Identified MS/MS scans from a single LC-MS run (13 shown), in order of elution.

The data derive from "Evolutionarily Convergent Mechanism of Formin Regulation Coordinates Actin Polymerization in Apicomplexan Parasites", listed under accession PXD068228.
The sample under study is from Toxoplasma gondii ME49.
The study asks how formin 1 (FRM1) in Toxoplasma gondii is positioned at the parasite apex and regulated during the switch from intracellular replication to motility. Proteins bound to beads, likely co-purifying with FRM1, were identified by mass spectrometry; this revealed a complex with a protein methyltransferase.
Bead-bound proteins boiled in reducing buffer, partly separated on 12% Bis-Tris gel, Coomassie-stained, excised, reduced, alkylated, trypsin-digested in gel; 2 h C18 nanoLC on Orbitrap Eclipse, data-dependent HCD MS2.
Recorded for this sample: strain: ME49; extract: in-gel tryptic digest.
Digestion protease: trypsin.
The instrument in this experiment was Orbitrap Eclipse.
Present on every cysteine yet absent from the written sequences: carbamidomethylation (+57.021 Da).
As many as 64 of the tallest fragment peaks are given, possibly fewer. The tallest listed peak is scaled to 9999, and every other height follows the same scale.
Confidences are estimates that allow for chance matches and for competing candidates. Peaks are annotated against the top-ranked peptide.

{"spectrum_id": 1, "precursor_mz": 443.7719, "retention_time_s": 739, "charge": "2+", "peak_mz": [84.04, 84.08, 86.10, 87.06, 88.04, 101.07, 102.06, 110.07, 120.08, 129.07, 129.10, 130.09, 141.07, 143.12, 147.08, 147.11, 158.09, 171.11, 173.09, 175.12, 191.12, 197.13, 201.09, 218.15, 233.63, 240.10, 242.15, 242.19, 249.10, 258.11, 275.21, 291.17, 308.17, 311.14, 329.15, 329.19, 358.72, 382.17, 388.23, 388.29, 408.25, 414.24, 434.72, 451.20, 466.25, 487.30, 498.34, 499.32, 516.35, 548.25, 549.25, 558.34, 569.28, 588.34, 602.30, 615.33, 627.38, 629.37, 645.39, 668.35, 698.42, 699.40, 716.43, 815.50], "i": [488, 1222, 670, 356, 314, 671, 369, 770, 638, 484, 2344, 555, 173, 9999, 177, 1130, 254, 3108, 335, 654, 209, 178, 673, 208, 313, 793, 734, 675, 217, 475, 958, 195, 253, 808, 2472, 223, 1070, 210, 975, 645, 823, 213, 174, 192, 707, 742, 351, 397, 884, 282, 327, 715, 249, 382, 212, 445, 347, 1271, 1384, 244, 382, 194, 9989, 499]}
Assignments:
84.04  imm. E-H2O
84.08  imm. K-NH3
86.10  imm. L/I
101.07  imm. Q
102.06  imm. E
129.10  y1-H2O
130.09  y1-NH3
143.12  a2
147.11  y1
171.11  b2
173.09  int. AE-CO
201.09  int. AE
240.10  int. EQ-H2O
242.15  b3
242.19  int. LK
258.11  int. EQ
275.21  y2
311.14  int. AEQ-H2O
329.15  int. AEQ
358.72  y6 2+
388.29  y3
408.25  y7 2+
498.34  y4-H2O
499.32  y4-NH3
516.35  y4
627.38  y5-H2O
645.39  y5
698.42  y6-H2O
699.40  y6-NH3
716.43  y6
815.50  y7
Peptide call: AVAEQLKK
Chance of being right: 99%
Monoisotopic mass: 885.5284 Da
Precursor mass error: +1.0 ppm
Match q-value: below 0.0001
Protein match: Nuclear transport factor 2 (Ntf2) domain-containing protein (TGME49_243960, S8GF98)
Location: 603-610
Taxon: Toxoplasma gondii

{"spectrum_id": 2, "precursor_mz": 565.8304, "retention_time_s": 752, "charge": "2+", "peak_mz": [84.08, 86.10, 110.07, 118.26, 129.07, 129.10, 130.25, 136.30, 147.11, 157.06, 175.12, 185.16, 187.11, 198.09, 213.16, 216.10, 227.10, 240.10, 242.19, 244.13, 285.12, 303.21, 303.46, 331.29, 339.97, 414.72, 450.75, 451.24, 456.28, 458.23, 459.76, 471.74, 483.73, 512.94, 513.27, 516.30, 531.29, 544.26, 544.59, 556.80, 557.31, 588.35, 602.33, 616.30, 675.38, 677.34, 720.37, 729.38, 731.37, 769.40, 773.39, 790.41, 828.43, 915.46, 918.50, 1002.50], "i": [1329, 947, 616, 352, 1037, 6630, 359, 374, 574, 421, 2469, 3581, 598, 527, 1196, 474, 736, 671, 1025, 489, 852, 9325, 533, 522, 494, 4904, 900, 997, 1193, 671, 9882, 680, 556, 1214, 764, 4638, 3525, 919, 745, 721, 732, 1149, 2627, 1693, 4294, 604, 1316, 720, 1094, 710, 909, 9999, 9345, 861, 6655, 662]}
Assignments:
84.08  imm. K-NH3
86.10  imm. L/I
175.12  y1
185.16  a2
213.16  b2
242.19  int. LK
244.13  int. KD
303.21  y2
450.75  y8-H2O 2+
451.24  y8-NH3 2+
456.28  b4
459.76  y8 2+
516.30  y9 2+
557.31  parent-NH3 2+
588.35  y5
675.38  y6
773.39  y7-NH3
790.41  y7
918.50  y8
Peptide call: VLKDSGIDKR
Chance of being right: 99%
Monoisotopic mass: 1129.6455 Da
Precursor mass error: +0.6 ppm
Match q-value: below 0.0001
Protein match: Heat shock protein HSP70 (HSP70, A0A125YXI9)
Location: 322-331
Taxon: Toxoplasma gondii

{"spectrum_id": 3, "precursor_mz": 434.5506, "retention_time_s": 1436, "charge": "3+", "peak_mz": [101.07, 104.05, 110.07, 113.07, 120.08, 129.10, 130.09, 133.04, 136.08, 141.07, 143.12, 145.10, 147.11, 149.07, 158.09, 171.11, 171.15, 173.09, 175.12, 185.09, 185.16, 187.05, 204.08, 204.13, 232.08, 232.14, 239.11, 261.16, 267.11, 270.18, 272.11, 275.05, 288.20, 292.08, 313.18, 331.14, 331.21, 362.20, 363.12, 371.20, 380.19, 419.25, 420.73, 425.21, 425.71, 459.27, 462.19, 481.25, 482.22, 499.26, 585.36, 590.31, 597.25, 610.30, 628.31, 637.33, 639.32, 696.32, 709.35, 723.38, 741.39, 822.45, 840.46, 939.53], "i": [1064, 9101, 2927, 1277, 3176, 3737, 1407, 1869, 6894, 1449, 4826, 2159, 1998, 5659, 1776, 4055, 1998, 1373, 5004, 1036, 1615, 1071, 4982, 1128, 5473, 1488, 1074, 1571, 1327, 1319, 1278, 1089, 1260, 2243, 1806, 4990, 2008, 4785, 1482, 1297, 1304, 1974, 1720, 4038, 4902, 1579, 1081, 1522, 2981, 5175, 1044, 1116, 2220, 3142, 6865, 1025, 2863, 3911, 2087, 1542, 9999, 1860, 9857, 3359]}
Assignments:
104.05  imm. M
110.07  imm. H
129.10  y1-H2O
130.09  y1-NH3
133.04  imm. C(cam)
143.12  int. AV-CO
147.11  y1
171.11  int. AV
173.09  y4-NH3 2+
204.08  int. CA-CO
204.13  y2
232.08  int. CA
239.11  int. HT
261.16  y3
267.11  int. EH
270.18  int. AVV
292.08  b2
331.14  int. CAV
362.20  y4
363.12  b3
371.20  y7 2+
380.19  int. IEH
420.73  y8 2+
462.19  b4
481.25  y5-H2O
499.26  y5
610.30  y6-H2O
628.31  y6
723.38  y7-H2O
741.39  y7
822.45  y8-H2O
840.46  y8
939.53  y9
Peptide call: MCAVVIEHTGGK
Chance of being right: 99%
Monoisotopic mass: 1300.6268 Da
Precursor mass error: +2.4 ppm
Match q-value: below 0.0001
Protein match: threonine--tRNA ligase (TGME49_300260, S8EWL8)
Location: 714-725
Taxon: Toxoplasma gondii

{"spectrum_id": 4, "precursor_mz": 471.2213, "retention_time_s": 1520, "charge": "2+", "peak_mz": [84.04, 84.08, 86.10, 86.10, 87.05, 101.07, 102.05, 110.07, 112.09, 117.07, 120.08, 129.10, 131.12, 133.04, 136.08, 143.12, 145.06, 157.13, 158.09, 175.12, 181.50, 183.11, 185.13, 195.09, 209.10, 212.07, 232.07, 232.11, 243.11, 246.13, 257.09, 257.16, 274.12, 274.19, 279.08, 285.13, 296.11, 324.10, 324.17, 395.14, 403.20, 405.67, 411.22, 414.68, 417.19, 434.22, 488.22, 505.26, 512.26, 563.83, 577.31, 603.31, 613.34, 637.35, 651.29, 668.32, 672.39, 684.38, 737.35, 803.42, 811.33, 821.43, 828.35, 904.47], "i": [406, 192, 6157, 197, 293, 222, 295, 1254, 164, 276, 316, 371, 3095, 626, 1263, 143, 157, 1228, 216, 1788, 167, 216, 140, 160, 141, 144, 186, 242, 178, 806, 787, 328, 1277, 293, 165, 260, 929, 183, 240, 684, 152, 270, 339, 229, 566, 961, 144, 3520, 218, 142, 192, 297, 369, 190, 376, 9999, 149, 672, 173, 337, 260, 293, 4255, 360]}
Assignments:
86.10  imm. L/I
112.09  imm. R-NH3
133.04  imm. C(cam)
136.08  imm. Y
158.09  y1-NH3
175.12  y1
232.07  int. AC
246.13  a2
257.16  y2-NH3
274.12  b2
274.19  y2
296.11  int. CY-CO
324.10  int. CY
395.14  int. CYA
414.68  y6 2+
417.19  y3-NH3
434.22  y3
505.26  y4
651.29  y5-NH3
668.32  y5
811.33  y6-NH3
828.35  y6
Peptide call: LCYACVR
Chance of being right: 99%
Monoisotopic mass: 940.4259 Da
Precursor mass error: +2.3 ppm
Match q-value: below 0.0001
Protein match: SAG-related sequence SRS44 (SRS44, S8EZL1)
Location: 629-635
Taxon: Toxoplasma gondii

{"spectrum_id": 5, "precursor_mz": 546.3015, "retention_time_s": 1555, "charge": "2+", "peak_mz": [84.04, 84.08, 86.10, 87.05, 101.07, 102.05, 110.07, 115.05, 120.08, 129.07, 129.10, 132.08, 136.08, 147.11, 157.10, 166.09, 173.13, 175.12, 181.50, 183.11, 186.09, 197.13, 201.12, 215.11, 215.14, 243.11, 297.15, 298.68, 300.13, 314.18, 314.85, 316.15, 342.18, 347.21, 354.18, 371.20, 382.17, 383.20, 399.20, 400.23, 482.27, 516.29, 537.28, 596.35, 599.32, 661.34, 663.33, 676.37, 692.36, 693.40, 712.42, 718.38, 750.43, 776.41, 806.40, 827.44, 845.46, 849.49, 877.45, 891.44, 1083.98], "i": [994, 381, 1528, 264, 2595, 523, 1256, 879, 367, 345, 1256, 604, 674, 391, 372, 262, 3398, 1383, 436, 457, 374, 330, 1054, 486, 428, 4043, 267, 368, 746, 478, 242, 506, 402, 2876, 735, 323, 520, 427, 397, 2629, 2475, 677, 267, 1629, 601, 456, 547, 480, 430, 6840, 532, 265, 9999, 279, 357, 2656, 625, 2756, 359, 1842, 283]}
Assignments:
84.04  imm. Q-NH3
87.05  a2
101.07  imm. Q
115.05  b2
129.07  int. AG
129.10  int. VG-CO
157.10  int. VG
175.12  y1
186.09  int. GQ
197.13  int. PV
215.11  a3
243.11  b3
298.68  y6 2+
314.18  a4
342.18  b4
347.21  y7 2+
371.20  a5
382.17  b5-NH3
383.20  y4-NH3
399.20  b5
400.23  y4
482.27  y5-NH3
596.35  y6
676.37  y7-NH3
693.40  y7
750.43  y8
849.49  y9
Peptide call: GGQVGPPVPAGR
Chance of being right: 99%
Monoisotopic mass: 1090.5883 Da
Precursor mass error: +0.1 ppm
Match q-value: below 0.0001
Protein match: Regulator of chromosome condensation (RCC1) repeat-containing protein (TGME49_249000, A0A125YSR5)
Location: 443-454
Taxon: Toxoplasma gondii
Likely also present: TVDLM(ox)GQGVR (2+, m/z 546.28): b2 201.12, b3 316.15, y5 516.29, y7 776.41, y8 891.44

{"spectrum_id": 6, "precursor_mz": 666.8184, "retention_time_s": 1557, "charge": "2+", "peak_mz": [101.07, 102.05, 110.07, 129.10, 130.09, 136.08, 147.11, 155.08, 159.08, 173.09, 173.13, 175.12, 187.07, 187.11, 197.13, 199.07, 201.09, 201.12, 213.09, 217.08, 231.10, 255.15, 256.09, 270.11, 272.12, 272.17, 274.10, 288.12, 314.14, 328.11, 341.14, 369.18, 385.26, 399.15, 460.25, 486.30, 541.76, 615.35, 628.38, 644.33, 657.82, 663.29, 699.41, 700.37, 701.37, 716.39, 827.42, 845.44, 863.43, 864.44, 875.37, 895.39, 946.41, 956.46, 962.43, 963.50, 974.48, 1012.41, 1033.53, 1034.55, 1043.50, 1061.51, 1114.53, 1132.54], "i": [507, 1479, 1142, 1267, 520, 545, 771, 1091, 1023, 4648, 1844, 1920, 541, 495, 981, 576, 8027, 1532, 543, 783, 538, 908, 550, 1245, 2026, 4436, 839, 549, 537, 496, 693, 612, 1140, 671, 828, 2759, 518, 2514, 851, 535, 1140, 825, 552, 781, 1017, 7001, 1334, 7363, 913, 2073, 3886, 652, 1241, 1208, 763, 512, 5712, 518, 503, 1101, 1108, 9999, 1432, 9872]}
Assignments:
102.05  imm. E
159.08  int. AS
173.09  a2
175.12  y1
199.07  int. SE-H2O
201.09  b2
213.09  int. ET-H2O
217.08  int. SE
231.10  int. ET
255.15  y2-NH3
270.11  int. EAS-H2O
272.12  b3
272.17  y2
288.12  int. EAS
341.14  b4-H2O
385.26  y3
486.30  y4
615.35  y5
657.82  parent-H2O 2+
716.39  y6
827.42  y7-H2O
845.44  y7
956.46  y8-H2O
974.48  y8
1043.50  y9-H2O
1061.51  y9
1114.53  y10-H2O
1132.54  y10
Peptide call: AEASEETETLPR
Chance of being right: 99%
Monoisotopic mass: 1331.6205 Da
Precursor mass error: +1.3 ppm
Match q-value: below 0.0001
Protein match: CPSF A subunit region protein (TGME49_224280, S8GES7)
Location: 1905-1916
Taxon: Toxoplasma gondii

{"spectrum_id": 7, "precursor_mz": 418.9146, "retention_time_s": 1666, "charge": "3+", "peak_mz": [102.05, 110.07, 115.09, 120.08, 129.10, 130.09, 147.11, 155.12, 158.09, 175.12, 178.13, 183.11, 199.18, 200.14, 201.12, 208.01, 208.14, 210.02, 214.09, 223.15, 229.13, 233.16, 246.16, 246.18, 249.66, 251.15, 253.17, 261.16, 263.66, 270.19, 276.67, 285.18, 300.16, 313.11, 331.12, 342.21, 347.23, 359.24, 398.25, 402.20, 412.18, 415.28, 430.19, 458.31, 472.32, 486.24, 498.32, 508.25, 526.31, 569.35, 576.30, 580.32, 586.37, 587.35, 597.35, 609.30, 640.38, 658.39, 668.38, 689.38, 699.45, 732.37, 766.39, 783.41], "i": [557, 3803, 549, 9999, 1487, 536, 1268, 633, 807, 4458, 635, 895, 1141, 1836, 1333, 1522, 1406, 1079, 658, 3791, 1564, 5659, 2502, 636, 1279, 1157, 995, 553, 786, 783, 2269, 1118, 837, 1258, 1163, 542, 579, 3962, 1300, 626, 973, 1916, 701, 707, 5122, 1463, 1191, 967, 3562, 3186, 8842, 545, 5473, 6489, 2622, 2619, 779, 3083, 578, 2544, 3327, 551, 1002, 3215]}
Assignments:
158.09  y1-NH3
175.12  y1
229.13  y2-NH3
246.16  y2
253.17  b2-NH3
263.66  b4 2+
270.19  b2
300.16  int. ADL
359.24  y3
398.25  b3
472.32  y4
498.32  a4
526.31  b4
569.35  a5
580.32  b5-NH3
587.35  y5
597.35  b5
640.38  a6
658.39  y6
668.38  b6
766.39  b7-NH3
783.41  b7
Peptide call: LRQQAADLIAR
Chance of being right: 99%
Monoisotopic mass: 1253.7204 Da
Precursor mass error: +1.2 ppm
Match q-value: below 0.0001
Protein match: U2 small nuclear ribonucleoprotein family protein, putative (TGME49_205010, S8F8W2)
Location: 1029-1039
Taxon: Toxoplasma gondii

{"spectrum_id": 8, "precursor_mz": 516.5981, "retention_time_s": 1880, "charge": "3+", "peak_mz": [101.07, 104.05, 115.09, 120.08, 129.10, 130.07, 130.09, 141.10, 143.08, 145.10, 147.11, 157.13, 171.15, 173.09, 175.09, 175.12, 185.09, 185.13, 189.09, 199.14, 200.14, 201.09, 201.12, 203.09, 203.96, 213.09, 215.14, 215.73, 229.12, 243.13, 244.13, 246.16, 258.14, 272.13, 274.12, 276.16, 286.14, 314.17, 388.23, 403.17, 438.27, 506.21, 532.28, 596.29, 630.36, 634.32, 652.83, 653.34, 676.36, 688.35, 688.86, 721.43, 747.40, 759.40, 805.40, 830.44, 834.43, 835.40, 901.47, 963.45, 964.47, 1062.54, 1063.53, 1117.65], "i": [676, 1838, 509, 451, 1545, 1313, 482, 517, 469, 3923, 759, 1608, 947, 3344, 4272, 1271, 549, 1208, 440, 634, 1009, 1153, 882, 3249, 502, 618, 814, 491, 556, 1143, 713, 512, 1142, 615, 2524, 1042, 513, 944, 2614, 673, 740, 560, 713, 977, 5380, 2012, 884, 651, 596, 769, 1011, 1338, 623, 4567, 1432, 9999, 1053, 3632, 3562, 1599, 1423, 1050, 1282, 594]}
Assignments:
129.10  y1-H2O
130.07  y2-NH3 2+
130.09  y1-NH3
145.10  a2
147.11  y1
173.09  b2
244.13  b3
258.14  y2-H2O
276.16  y2
314.17  int. ALE
506.21  y4
596.29  y10 2+
652.83  y11 2+
688.35  y12 2+
834.43  y7
963.45  y8
1062.54  y9
Peptide call: TAALEVETVKDDEK
Chance of being right: 99%
Monoisotopic mass: 1546.7726 Da
Precursor mass error: -0.1 ppm
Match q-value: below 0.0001
Protein match: WD domain, G-beta repeat-containing protein (TGME49_240850, A0A125YLA2)
Location: 252-265
Taxon: Toxoplasma gondii
Likely also present: MAAELEAAAR (2+, m/z 516.76): y1 175.12, b2 203.09, y2 246.16, b3 274.12, y4 388.23, b4 403.17, y6 630.36, y7 759.40, y8 830.44, y9 901.47

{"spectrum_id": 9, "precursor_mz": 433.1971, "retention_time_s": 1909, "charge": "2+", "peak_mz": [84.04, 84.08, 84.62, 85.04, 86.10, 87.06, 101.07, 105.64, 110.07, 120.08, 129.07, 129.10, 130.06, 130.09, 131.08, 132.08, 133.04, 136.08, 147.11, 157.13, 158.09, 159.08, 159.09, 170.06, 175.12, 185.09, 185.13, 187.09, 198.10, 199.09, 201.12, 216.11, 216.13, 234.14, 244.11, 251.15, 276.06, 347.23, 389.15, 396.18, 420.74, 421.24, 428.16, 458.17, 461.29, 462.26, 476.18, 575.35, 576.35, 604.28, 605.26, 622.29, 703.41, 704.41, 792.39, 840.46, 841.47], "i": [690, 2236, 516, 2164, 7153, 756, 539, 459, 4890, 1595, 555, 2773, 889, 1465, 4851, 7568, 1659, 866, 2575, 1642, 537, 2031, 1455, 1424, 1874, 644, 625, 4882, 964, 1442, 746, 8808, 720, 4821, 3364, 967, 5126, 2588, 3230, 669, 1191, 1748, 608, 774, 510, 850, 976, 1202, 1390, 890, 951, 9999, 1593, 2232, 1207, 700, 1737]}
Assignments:
84.08  imm. K-NH3
86.10  imm. L/I
129.10  y1-H2O
130.09  y1-NH3
133.04  imm. C(cam)
147.11  y1
159.09  imm. W
216.11  a2
216.13  y2-H2O
234.14  y2
244.11  b2
347.23  y3
389.15  int. CDL
396.18  y6-NH3 2+
462.26  y4
476.18  int. CDLS
604.28  y5-H2O
605.26  y5-NH3
622.29  y5
Peptide call: GWCDLSK
Chance of being right: 99%
Monoisotopic mass: 864.3800 Da
Precursor mass error: -0.4 ppm
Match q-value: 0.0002
Protein match: SAG-related sequence SRS44 (SRS44, S8EZL1)
Location: 288-294
Taxon: Toxoplasma gondii

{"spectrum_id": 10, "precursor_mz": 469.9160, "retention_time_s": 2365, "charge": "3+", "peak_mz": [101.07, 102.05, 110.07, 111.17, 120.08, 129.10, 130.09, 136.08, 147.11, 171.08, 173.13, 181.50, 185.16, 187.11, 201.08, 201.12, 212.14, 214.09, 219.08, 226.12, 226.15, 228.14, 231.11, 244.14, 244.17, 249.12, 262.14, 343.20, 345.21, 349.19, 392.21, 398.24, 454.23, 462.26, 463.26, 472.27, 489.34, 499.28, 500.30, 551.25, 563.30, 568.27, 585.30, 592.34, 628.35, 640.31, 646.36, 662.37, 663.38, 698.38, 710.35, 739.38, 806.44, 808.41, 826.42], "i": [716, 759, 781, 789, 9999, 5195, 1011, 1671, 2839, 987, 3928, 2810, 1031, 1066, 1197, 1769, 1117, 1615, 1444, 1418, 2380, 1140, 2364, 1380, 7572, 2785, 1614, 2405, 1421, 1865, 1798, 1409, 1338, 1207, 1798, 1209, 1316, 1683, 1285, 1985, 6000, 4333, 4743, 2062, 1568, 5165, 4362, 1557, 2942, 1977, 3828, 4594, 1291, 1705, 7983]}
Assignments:
101.07  imm. Q
120.08  imm. F
129.10  y1-H2O
130.09  y1-NH3
147.11  y1
219.08  int. M(ox)A
226.12  b2-H2O
226.15  y2-H2O
228.14  int. VQ
244.17  y2
343.20  b3
345.21  y3
398.24  y4-H2O
454.23  b4-NH3
499.28  y5-CH4SO
568.27  b5-NH3
585.30  b5
640.31  y11 2+
646.36  y6-CH4SO
698.38  b6
710.35  y6
Peptide call: KDVQNIFM(ox)ATPK
Chance of being right: 99%
Monoisotopic mass: 1406.7228 Da
Precursor mass error: +2.4 ppm
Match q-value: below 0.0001
Protein match: RNA helicase (DDX39, A0A125YNR2)
Location: 217-228
Taxon: Toxoplasma gondii

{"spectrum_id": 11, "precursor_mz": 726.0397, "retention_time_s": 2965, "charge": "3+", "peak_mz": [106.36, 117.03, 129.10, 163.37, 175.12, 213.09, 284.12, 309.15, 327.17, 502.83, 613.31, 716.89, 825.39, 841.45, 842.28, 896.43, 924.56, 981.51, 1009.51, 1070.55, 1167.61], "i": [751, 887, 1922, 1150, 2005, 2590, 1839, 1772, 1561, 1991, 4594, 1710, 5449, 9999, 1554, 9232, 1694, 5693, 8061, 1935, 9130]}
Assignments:
175.12  y1
213.09  int. PD
284.12  int. APD
309.15  int. PTQ-H2O
327.17  int. PTQ
613.31  b7
825.39  b9
841.45  y7
896.43  b10
981.51  a11
1009.51  b11
1167.61  y10
Peptide call: RADAGAAPDALPTQPQEAQLR
Chance of being right: 90%
Monoisotopic mass: 2175.1032 Da
Precursor mass error: -2.7 ppm
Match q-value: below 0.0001
Protein match: RNA recognition motif-containing protein (TGME49_254210, S8FAB3)
Location: 487-507
Taxon: Toxoplasma gondii

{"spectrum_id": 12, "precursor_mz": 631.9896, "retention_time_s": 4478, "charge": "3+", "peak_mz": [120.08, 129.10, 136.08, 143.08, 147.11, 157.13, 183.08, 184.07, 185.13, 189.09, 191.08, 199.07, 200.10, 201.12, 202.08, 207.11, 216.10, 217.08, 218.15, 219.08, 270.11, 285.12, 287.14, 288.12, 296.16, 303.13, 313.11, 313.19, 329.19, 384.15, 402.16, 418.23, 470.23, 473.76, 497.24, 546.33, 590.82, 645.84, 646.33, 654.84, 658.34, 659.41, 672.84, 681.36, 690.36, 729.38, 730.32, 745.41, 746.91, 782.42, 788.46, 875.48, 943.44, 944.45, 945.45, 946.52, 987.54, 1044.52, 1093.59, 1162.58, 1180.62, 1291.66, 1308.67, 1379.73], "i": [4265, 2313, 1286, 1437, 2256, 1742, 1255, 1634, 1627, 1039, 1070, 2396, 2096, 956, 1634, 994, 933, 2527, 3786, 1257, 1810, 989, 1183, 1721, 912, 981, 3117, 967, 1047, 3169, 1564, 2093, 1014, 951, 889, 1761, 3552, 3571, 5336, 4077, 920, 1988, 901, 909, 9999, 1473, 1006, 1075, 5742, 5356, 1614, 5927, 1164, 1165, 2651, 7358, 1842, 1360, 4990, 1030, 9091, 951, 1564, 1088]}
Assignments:
120.08  imm. F
129.10  y1-H2O
147.11  y1
157.13  int. AL-CO
184.07  b3-H2O
185.13  int. AL
189.09  int. SE-CO
199.07  int. SE-H2O
200.10  int. AQ
201.12  y2-NH3
202.08  b3
216.10  int. QS
217.08  int. SE
218.15  y2
270.11  int. SEA-H2O
287.14  int. AQS
288.12  int. SEA
313.11  b4-H2O
313.19  int. LAQ
329.19  y3-H2O
384.15  b5-H2O
402.16  b5
418.23  y4
473.76  y9 2+
546.33  y5
590.82  y11 2+
645.84  y12-H2O 2+
646.33  y12-NH3 2+
654.84  y12 2+
659.41  y6
681.36  y13-H2O 2+
690.36  y13 2+
746.91  y14 2+
782.42  y15 2+
875.48  y8
946.52  y9
1093.59  y10
1180.62  y11
1291.66  y12-NH3
1308.67  y12
1379.73  y13
Peptide call: GGSEALAQSFASELKAEAK
Chance of being right: 99%
Monoisotopic mass: 1892.9480 Da
Precursor mass error: -0.5 ppm
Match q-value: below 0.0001
Protein match: Trichohyalin (TGME49_225200, S8EXC3)
Location: 534-552
Taxon: Toxoplasma gondii

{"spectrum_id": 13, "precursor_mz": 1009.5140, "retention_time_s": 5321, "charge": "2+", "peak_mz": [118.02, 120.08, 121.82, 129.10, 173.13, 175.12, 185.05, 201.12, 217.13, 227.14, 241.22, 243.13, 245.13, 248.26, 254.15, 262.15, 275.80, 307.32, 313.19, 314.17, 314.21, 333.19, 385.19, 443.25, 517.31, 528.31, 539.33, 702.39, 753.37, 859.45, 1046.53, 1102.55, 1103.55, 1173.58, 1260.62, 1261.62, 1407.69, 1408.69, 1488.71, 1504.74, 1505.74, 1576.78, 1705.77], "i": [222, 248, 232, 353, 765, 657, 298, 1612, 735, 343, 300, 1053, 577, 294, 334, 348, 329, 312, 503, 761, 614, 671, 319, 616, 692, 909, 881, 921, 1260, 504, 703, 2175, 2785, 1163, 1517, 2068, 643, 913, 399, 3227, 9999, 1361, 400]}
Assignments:
120.08  imm. F
173.13  a2
175.12  y1
201.12  b2
245.13  y2-NH3
262.15  y2
314.17  int. LEA
314.21  b3
333.19  y3
443.25  b4
517.31  y5
1102.55  y11
1103.55  y11 iso1
1173.58  y12
1260.62  y13
1261.62  y13 iso1
1407.69  y14
1408.69  y14 iso1
1504.74  y15
Peptide call: SLLEAPFSAGGENVEALASR
Chance of being right: 99%
Monoisotopic mass: 2017.0116 Da
Precursor mass error: +0.9 ppm
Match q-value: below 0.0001
Protein match: Tyrosine kinase-like (TKL) protein (TGME49_301270, A0A125YK18)
Location: 2974-2993
Taxon: Toxoplasma gondii